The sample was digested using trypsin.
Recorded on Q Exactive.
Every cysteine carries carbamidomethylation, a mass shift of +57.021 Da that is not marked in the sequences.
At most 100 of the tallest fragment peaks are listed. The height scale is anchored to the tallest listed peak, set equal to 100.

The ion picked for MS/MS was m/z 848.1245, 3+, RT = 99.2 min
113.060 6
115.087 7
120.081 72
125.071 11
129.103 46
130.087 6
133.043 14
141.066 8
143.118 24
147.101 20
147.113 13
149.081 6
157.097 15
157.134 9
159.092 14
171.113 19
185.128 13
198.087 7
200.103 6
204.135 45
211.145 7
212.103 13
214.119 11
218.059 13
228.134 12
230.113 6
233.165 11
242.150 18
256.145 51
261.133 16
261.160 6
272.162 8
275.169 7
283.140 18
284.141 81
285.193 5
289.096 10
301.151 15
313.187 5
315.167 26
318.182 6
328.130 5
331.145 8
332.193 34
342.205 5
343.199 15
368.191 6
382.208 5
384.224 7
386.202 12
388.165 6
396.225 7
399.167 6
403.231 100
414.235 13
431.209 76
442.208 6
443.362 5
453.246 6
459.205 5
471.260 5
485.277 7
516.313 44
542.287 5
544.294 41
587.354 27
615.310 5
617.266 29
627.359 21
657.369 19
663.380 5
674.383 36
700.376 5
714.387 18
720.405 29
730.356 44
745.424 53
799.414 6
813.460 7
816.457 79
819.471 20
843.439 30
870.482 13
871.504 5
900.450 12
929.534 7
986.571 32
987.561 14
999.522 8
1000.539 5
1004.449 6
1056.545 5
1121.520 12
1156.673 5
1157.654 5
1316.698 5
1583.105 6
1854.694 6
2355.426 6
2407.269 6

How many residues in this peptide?
Residue count: 26.

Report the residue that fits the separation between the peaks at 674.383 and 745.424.
Here the gap is 71.041, a match for alanine (A) with its residue mass of 71.037.

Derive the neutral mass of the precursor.
M = (m/z − 1.00728) × 3 = 2541.352 Da.

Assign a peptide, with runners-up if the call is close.
ADPWFLLGVGVACGLGIAASAIAQGK
Estimated confidence: 99%

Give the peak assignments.
immonium F: 120.081
y1-H2O: 129.103
y1-NH3: 130.087
immonium C(cam): 133.043
internal LG-CO: 143.118
y1: 147.113
internal GV: 157.097
internal IA-CO: 157.134
immonium W: 159.092
internal LG: 171.113
internal IA: 185.128
internal AQ: 200.103
y2: 204.135
internal AAS-H2O: 212.103
internal GVG: 214.119
internal CG: 218.059
internal GVA: 228.134
internal AAS: 230.113
internal FL-CO: 233.165
internal GIA: 242.150
internal PW-CO: 256.145
internal FL: 261.160
internal SAI: 272.162
internal PW: 284.141
internal ACG: 289.096
internal AASA: 301.151
internal IAQ: 313.187
y3-NH3: 315.167
internal VAC: 331.145
y3: 332.193
internal IAAS: 343.199
internal AIAQ: 384.224
y4-NH3: 386.202
internal GVAC: 388.165
internal DPW: 399.167
y4: 403.231
internal PWF: 431.209
y11-NH3^2: 485.277
y5: 516.313
internal PWFL: 544.294
y6: 587.354
b5: 617.266
y7-NH3: 657.369
y7: 674.383
b6: 730.356
y8: 745.424
y9: 816.457
b7: 843.439
b8: 900.450
y10: 929.534
y11: 986.571
b9: 999.522
b10: 1056.545
y13: 1156.673
y14: 1316.698

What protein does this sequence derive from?
V-ATPase proteolipid subunit C-like domain-containing protein (HMPREF9195_00227, A0AA87TFG6, Treponema medium), residues 74 to 99.

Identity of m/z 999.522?
Ion: b9. m/z: 999.522. Corresponds to the first 9 residues (ADPWFLLGV), charge 1+.

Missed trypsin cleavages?
Missed sites: 0.

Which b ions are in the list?
b5, b6, b7, b8, b9 and b10.